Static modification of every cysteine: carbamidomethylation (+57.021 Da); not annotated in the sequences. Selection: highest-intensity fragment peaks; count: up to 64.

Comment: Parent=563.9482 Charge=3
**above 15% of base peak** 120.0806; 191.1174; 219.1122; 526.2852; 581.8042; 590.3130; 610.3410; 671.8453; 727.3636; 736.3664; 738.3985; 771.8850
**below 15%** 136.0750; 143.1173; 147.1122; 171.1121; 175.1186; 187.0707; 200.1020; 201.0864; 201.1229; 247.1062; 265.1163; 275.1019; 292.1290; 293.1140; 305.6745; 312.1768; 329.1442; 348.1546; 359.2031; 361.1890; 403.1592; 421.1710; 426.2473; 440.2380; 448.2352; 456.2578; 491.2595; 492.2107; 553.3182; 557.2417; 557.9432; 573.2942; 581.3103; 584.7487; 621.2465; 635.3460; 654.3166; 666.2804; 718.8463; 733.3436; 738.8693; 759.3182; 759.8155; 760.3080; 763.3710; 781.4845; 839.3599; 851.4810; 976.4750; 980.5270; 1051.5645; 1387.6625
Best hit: FAEYQAELQGIQHR
Estimated confidence: confident
Competing matches: none found
Molecular formula: C75H112N22O23
Error: -2.5 ppm
Explained intensity: 89%
Cleavages seen: 13 of 13
Neutral mass: 1688.823 Da
Labelled peaks: 175.1186 [y1+] | 312.1768 [y2+] | 440.2380 [y3+] | 553.3182 [y4+] | 610.3410 [y5+] | 305.6745 [y5++] | 738.3985 [y6+] | 851.4810 [y7+] | 426.2473 [y7++] | 980.5270 [y8+] | 1051.5645 [y9+] | 526.2852 [y9++] | 590.3130 [y10++] | 671.8453 [y11++] | 448.2352 [y11+++] | 736.3664 [y12++] | 771.8850 [y13++] | 219.1122 [b2+] | 348.1546 [b3+] | 839.3599 [b7+] | 361.1890 [y6-NH3++] | 581.3103 [y10-H2O++] | 581.8042 [y10-NH3++] | 727.3636 [y12-H2O++] | 763.3710 [y13-NH3++] | 191.1174 [a2+] | 557.9432 [precursor-H2O+++] | 143.1173 [internal-GI-CO] | 171.1121 [internal-GI] | 200.1020 [internal-QA] | 201.0864 [internal-AE] | 265.1163 [internal-EY-CO] | 275.1019 [internal-EY-H2O] | 292.1290 [internal-YQ] | 293.1140 [internal-EY] | 329.1442 [internal-QAE] | 403.1592 [internal-EYQ-H2O] | 421.1710 [internal-EYQ] | 492.2107 [internal-AEYQ] | 120.0806 [immonium F] | 136.0750 [immonium Y]

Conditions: Sample details: run type: standard. The spectra were recorded with HCD fragmentation. Origin: chemical peptide synthesis.